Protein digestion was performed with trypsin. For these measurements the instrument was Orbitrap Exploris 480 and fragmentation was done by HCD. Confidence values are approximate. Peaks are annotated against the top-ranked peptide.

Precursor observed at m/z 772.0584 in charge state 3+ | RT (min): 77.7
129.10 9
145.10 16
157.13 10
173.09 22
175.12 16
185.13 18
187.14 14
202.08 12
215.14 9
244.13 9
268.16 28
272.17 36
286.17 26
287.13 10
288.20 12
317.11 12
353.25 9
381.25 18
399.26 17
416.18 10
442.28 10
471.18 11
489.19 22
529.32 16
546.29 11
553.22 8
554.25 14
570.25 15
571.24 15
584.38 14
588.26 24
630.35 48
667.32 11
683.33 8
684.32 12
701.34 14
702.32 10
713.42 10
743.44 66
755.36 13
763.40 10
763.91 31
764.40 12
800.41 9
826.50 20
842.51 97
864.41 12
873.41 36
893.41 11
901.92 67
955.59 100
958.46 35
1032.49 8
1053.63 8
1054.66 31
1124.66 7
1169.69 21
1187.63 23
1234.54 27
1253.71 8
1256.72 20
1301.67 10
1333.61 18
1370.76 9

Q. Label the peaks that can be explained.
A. y16^2+ at 901.92 | y15^2+ at 873.41 | y17^2+ at 958.46 | b3-H2O at 268.16 | y10 at 1234.54 | b3 at 286.17 | b4-H2O at 381.25 | b2 at 185.13 | y11 at 1333.61 | b4 at 399.26 | y1 at 175.12 | y4 at 554.25 | y15-H2O^2+ at 864.41 | int SDN at 317.11 | y16-NH3^2+ at 893.41 | y2-NH3 at 287.13 | int VSDN at 416.18 | a2 at 157.13 | y8 at 1032.49

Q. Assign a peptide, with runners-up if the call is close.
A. IATILGPSDIVSDNNHIYSER
ID confidence: very strong
Not ruled out: none
Probably mixed in: TANSDVIVITSGIPR, charge 2, m/z 771.93; its peaks: b2 at 173.09 | y2 at 272.17 | b5 at 489.19 | b6 at 588.26 | y6 at 630.35 | b7 at 701.34 | y7 at 743.44 | b8 at 800.41 | y8 at 842.51 | y9 at 955.59 | y10 at 1054.66 | y11 at 1169.69 | y12 at 1256.72 | y13 at 1370.76